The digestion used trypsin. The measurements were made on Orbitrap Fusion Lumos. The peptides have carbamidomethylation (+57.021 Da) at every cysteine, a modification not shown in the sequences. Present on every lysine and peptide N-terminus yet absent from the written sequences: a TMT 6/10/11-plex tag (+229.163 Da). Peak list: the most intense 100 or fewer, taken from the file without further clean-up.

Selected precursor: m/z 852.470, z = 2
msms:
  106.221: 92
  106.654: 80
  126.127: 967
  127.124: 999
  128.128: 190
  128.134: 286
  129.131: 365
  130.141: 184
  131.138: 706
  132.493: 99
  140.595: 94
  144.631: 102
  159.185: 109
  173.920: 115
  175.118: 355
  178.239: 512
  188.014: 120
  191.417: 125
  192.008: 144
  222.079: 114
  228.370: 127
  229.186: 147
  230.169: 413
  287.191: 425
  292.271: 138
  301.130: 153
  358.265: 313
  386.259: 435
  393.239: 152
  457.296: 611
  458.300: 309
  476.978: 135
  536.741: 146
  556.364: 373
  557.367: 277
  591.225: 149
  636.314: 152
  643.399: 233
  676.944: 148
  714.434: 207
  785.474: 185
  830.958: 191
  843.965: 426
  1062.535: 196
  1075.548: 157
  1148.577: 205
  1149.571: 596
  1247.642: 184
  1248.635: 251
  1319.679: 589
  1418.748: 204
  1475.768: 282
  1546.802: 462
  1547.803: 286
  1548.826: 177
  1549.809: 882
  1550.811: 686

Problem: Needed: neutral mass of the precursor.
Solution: Taking the proton mass 1.00728 off the m/z and then multiplying by 2 gives 1702.925 Da.

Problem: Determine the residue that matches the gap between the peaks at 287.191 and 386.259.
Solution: Spacing 99.068 -> valine (V), residue mass 99.068.

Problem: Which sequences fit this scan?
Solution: GVAVSAAECTALGLR
Posterior probability: 99%

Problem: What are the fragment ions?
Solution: reporter ion = 127.124, reporter ion = 126.127, reporter ion = 131.138, b3 = 457.296, b2 = 386.259, b1 = 287.191, tag ion = 230.169, b4 = 556.364, reporter ion = 129.131, y1 = 175.118, a2 = 358.265, b3 iso1 = 458.300, reporter ion = 128.134, b4 iso1 = 557.367, y12 iso1 = 1248.635, b5 = 643.399, b6 = 714.434, y11 = 1148.577, reporter ion = 128.128, b7 = 785.474, y12 = 1247.642, reporter ion = 130.141

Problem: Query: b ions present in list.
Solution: b1, b2, b3, b4, b5, b6 and b7.